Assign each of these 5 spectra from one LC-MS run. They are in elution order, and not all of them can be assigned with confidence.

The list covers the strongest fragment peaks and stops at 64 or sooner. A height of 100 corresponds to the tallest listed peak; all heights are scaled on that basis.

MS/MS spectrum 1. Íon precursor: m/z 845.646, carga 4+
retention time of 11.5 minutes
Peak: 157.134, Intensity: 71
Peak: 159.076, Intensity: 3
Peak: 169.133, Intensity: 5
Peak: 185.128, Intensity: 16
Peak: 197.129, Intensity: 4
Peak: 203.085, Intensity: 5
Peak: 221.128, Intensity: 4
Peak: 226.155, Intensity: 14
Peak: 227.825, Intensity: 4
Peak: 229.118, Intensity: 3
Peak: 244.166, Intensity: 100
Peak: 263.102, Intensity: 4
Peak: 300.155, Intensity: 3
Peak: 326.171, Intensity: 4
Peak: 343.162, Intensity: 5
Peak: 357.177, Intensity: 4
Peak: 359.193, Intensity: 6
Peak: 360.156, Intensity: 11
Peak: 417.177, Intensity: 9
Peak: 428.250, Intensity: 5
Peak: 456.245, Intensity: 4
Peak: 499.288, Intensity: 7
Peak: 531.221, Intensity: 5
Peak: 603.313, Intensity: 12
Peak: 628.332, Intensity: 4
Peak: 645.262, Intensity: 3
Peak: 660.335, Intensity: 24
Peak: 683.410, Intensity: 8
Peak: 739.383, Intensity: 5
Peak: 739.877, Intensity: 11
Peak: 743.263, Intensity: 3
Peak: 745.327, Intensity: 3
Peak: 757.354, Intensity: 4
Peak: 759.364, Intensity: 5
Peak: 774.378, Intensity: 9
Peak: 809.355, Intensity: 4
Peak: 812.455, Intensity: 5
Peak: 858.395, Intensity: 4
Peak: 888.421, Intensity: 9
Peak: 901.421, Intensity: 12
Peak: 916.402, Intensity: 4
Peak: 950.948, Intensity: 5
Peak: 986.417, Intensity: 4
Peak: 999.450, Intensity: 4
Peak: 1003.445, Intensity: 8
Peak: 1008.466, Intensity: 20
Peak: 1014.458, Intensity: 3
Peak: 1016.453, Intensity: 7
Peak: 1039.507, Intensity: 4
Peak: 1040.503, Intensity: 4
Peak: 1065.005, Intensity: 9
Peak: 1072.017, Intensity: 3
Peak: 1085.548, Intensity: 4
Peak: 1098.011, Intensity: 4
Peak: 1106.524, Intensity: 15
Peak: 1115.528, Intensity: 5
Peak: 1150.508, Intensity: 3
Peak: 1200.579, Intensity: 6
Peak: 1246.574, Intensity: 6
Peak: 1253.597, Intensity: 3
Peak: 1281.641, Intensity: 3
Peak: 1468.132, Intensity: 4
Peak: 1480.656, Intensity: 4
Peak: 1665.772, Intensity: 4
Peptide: AESYYTFRDRPIVEAWTGFSENPTAEDAR picked at isotope +1
Estimated confidence: 15%
Lower-ranked matches: AESYYTFRDRPIVEAWTGFSEN(deam)PTAEDAR (confidence 15%); none of these (confidence 70%)
The extra dalton could be deamidation or an isotope peak.
Measured neutral mass: 3378.555 Da (M+1 peak)
Fragment assignments for the first candidate:
  759.364 y7
  1072.017 b18^2
  1253.597 b21^2

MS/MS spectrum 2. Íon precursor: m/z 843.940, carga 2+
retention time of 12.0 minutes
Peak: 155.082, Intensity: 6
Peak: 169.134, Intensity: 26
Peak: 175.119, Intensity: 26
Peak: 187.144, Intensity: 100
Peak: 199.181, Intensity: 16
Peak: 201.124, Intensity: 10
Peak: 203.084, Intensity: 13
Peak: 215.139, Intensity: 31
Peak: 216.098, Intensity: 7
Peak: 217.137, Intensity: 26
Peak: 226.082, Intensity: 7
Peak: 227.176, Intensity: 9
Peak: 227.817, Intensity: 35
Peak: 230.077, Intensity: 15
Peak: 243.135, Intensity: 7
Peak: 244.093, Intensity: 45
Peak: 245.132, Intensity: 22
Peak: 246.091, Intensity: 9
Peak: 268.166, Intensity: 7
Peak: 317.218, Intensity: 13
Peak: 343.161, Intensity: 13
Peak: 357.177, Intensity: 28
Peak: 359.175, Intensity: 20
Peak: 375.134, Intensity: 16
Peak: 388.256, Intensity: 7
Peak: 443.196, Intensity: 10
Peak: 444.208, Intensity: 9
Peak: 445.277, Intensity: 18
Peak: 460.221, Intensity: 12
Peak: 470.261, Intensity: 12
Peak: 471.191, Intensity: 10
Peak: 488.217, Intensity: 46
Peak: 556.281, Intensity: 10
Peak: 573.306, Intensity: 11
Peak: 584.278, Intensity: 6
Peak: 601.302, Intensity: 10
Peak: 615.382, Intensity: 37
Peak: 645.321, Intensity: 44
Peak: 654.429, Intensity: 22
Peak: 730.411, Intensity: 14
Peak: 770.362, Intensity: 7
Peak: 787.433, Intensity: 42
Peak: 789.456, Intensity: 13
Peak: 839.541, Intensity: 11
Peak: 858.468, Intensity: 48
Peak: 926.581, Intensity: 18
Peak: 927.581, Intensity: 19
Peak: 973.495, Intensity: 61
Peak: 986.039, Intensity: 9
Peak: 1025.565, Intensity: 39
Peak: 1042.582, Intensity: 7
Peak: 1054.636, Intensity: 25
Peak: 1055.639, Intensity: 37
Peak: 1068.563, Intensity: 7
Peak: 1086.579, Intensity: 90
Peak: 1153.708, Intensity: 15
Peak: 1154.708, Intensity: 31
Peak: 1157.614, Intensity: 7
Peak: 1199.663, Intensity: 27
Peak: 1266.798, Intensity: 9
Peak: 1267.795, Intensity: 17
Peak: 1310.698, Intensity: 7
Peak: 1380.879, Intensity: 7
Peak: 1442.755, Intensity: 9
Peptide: LMNEILDAGN(deam)GLGAAVK
Estimated confidence: 99%
Measured neutral mass: 1685.865 Da
Fragment assignments:
  317.218 y3
  388.256 y4
  445.277 y5
  615.382 y7
  730.411 y8
  787.433 y9
  858.468 y10
  973.495 y11
  1086.579 y12
  1199.663 y13
  1442.755 y15
  245.132 b2
  359.175 b3
  488.217 b4
  601.302 b5
  1068.563 y12-H2O
  1310.698 y14-H2O
  471.191 b4-NH3
  584.278 b5-NH3
  217.137 a2
  460.221 a4
  573.306 a5
  230.077 int(GN(deam)G)
  244.093 int(DAG)
  343.161 int(GN(deam)GL)
  357.177 int(NEI)
  375.134 int(MNE)
  470.261 int(NEIL)

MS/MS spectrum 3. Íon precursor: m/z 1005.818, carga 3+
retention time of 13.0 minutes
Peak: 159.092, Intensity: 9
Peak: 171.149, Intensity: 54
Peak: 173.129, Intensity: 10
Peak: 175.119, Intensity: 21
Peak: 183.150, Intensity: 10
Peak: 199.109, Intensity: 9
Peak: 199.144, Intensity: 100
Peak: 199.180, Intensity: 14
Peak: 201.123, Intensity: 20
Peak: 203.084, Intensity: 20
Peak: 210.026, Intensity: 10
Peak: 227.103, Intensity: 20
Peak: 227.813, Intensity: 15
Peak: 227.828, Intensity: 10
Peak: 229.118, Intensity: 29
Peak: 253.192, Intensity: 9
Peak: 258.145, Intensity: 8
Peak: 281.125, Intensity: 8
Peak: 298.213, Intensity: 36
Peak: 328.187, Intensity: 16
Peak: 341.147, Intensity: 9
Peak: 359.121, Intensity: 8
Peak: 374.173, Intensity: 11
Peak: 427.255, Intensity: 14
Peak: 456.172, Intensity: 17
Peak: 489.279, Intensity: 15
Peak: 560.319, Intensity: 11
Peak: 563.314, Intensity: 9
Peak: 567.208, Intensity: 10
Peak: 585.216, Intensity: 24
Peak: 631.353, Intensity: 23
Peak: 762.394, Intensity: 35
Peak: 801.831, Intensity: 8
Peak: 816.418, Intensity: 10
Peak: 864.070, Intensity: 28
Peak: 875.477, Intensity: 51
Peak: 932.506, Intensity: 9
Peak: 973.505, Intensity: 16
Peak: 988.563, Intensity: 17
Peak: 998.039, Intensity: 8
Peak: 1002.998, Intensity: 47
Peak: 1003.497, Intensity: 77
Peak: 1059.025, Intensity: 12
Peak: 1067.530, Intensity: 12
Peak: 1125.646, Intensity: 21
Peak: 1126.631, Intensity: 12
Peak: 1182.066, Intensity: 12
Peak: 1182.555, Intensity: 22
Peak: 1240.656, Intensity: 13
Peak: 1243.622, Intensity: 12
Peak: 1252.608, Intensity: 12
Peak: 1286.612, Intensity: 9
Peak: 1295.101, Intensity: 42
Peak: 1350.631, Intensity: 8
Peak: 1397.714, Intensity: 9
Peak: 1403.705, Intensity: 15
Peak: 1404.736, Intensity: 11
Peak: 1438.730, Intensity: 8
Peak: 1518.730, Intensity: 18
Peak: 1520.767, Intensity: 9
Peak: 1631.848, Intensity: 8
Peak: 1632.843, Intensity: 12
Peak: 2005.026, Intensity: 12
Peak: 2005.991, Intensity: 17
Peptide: VVVEPENDEPFELDYDHIIMAAGSVAR
Estimated confidence: 99%
Measured neutral mass: 3014.432 Da
Fragment assignments:
  175.119 y1
  489.279 y5
  560.319 y6
  631.353 y7
  762.394 y8
  875.477 y9
  988.563 y10
  563.314 y11^2
  1240.656 y12
  1403.705 y13
  1518.730 y14
  816.418 y15^2
  1002.998 y18^2
  1067.530 y19^2
  1182.066 y21^2
  1295.101 y23^2
  199.144 b2
  298.213 b3
  427.255 b4
  1350.631 y24-H2O^2
  171.149 a2
  199.109 int(EP-CO)
  201.123 int(VE-CO)
  203.084 int(MA)
  227.103 int(EP)
  229.118 int(VE)
  258.145 int(SVA)
  328.187 int(VVE)
  341.147 int(PEN)
  359.121 int(END)
  374.173 int(EPF)
  456.172 int(PEND)
  585.216 int(PENDE)
  1003.497 y18^2 isotope

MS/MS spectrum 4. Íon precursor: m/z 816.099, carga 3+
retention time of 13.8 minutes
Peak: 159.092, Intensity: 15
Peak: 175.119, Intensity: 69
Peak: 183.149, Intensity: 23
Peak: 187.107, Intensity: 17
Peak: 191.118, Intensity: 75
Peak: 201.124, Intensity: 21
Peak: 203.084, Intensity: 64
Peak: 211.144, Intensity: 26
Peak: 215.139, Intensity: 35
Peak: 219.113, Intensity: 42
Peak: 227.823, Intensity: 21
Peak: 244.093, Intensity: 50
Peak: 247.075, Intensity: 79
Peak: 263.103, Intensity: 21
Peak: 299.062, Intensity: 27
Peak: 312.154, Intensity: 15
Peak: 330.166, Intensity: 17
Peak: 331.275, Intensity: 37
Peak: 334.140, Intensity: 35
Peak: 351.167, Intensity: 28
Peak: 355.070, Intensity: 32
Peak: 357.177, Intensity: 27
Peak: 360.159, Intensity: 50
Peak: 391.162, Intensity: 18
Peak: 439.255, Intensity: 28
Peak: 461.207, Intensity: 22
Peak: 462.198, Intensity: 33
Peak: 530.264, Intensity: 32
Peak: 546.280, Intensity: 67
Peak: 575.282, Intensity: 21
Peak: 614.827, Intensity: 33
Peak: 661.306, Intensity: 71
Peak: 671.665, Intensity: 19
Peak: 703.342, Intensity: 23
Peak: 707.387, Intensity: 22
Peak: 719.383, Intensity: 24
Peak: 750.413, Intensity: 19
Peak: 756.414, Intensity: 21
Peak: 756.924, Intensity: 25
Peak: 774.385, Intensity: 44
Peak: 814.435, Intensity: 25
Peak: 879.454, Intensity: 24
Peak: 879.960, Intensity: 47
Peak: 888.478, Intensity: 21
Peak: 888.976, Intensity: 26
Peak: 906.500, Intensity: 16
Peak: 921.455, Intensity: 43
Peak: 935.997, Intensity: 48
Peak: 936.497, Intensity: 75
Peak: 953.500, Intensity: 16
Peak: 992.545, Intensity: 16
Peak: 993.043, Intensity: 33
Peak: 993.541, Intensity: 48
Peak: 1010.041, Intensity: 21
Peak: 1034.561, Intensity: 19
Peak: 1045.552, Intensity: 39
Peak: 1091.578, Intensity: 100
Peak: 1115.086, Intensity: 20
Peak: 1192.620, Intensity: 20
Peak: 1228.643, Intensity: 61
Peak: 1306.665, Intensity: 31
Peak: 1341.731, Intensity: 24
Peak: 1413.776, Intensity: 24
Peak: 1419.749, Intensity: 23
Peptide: MDITPIIDKLNTGLFIN(deam)GQWR
Estimated confidence: 99%
Measured neutral mass: 2445.275 Da
Fragment assignments:
  175.119 y1
  546.280 y4
  661.306 y5
  774.385 y6
  921.455 y7
  1034.561 y8
  1091.578 y9
  1192.620 y10
  1306.665 y11
  1419.749 y12
  888.478 y15^2
  993.541 y17^2
  247.075 b2
  360.159 b3
  461.207 b4
  879.454 y15-H2O^2
  879.960 y15-NH3^2
  935.997 y16-H2O^2
  936.497 y16-NH3^2
  183.149 int(PI-CO)
  211.144 int(PI)
  215.139 int(IT)
  312.154 int(DIT-H2O)
  330.166 int(DIT)
  439.255 int(PIID)
  159.092 W immonium
  888.976 y15^2 isotope

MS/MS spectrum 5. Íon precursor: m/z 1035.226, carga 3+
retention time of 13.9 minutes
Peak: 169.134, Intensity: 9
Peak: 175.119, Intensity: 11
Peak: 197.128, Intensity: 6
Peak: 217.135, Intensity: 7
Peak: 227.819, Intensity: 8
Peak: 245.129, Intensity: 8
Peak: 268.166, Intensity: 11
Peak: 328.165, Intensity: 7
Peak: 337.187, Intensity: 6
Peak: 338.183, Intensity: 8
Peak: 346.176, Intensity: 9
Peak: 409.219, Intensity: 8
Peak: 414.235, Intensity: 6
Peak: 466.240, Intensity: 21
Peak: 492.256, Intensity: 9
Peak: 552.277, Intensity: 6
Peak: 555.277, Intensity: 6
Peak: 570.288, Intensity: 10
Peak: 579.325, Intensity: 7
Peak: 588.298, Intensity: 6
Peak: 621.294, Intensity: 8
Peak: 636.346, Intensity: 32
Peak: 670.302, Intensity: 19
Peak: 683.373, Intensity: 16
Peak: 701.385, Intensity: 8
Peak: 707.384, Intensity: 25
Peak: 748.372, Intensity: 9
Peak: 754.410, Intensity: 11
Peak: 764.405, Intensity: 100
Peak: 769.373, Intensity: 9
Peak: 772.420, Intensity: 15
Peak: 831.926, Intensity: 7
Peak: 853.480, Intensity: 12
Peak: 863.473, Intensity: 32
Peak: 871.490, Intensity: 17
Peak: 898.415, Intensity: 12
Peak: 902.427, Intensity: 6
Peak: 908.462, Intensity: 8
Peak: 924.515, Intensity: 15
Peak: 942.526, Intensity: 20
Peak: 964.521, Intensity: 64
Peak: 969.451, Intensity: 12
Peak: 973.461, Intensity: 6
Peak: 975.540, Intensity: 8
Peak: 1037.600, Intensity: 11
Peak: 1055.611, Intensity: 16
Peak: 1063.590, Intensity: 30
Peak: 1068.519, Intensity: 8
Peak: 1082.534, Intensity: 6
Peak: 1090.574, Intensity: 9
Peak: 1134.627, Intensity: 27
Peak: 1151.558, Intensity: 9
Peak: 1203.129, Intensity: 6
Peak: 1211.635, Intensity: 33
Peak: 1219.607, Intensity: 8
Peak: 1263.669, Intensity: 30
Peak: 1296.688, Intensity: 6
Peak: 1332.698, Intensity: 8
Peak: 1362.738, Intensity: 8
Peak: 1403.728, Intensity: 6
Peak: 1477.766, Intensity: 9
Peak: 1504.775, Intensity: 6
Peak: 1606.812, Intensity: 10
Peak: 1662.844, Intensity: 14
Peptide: ALTGASSIAVALPVSSAEDVEAVTVGAGLGAYR picked at isotope +1
Estimated confidence: 99%
Measured neutral mass: 3102.656 Da (M+1 peak)
Fragment assignments:
  175.119 y1
  338.183 y2
  409.219 y3
  466.240 y4
  579.325 y5
  636.346 y6
  707.384 y7
  764.405 y8
  863.473 y9
  964.521 y10
  1063.590 y11
  1134.627 y12
  1263.669 y13
  1362.738 y14
  1477.766 y15
  1606.812 y16
  414.235 b5
  588.298 b7
  701.385 b8
  772.420 b9
  871.490 b10
  942.526 b11
  1055.611 b12
  268.166 b3-H2O
  570.288 b7-H2O
  683.373 b8-H2O
  754.410 b9-H2O
  853.480 b10-H2O
  924.515 b11-H2O
  1037.600 b12-H2O
  169.134 int(PV-CO)
  197.128 int(PV)

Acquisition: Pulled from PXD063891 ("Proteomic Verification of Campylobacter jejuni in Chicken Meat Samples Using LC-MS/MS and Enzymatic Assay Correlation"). Experimental condition: material: bacterial colonies isolated from retail chicken meat; medium: selective agar, microaerobic, 37 °C; extract: whole-cell lysate, in-gel trypsin digest. Enzymatic digestion was performed using trypsin. Measurements were performed with Orbitrap Exploris 240 as the instrument.